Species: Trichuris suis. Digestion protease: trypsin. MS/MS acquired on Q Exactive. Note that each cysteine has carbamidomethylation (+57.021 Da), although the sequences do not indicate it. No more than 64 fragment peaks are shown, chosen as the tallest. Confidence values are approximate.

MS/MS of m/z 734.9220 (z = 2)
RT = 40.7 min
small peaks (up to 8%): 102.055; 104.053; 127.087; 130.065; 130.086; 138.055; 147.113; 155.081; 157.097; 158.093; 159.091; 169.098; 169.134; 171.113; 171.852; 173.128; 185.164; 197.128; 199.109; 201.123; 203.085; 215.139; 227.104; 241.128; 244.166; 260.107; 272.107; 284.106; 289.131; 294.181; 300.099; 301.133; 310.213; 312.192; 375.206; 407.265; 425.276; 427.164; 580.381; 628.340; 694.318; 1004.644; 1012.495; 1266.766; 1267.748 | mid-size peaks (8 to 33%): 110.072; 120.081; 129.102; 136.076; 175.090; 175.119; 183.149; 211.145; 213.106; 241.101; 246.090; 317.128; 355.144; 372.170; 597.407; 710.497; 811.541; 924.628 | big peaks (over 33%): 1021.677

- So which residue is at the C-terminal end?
  Residue: arginine (R).

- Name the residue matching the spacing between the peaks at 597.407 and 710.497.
  A gap of 113.090 fits leucine or isoleucine (L/I), residue mass 113.084.

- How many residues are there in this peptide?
  14 amino acid residues.

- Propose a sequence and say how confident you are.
  AMGGMPITLPLVIR [99%]

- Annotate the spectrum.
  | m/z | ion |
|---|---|
| 104.053 | imm M |
| 158.093 | y1-NH3+ |
| 175.090 | a2+ |
| 175.119 | y1+ |
| 183.149 | internal PI-CO |
| 197.128 | internal IT-H2O |
| 203.085 | b2+ |
| 211.145 | internal PI |
| 215.139 | internal IT |
| 246.090 | internal MGG |
| 260.107 | b3+ |
| 289.131 | a4+ |
| 294.181 | internal PIT-H2O |
| 310.213 | internal PLV |
| 312.192 | internal PIT |
| 317.128 | b4+ |
| 425.276 | internal PITL |
| 580.381 | y5-NH3+ |
| 597.407 | y5+ |
| 710.497 | y6+ |
| 811.541 | y7+ |
| 924.628 | y8+ |
| 1004.644 | y9-NH3+ |
| 1021.677 | y9+ |
| 1266.766 | y12+ |

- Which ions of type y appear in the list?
  y1, y5, y6, y7, y8, y9 and y12.

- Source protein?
  Succinate--CoA ligase [ADP-forming] subunit beta, mitochondrial (M513_00109, A0A085NU29), residues 372 to 385.